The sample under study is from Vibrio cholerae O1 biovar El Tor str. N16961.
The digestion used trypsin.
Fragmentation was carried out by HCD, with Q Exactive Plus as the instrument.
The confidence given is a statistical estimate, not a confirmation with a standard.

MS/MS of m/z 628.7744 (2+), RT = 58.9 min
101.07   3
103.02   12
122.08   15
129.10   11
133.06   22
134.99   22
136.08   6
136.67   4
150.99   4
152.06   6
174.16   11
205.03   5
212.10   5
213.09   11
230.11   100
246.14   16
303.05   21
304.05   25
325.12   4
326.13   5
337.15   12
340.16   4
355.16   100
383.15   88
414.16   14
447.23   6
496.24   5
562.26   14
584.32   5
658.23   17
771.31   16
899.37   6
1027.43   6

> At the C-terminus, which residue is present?
The residue is asparagine (N).

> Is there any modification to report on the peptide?
No, none to report.

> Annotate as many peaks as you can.
y1 +N 133.06; y2 +P 230.11; b2 +DP 213.09; b4 +NS 414.16; b6 +DE 658.23; b7 +L 771.31; b8 +Q 899.37; b9 +Q 1027.43; y2-H2O 212.10; y3-H2O 340.16; immonium Q 101.07

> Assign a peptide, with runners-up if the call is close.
{"DPNSDELQQPN": "99%"}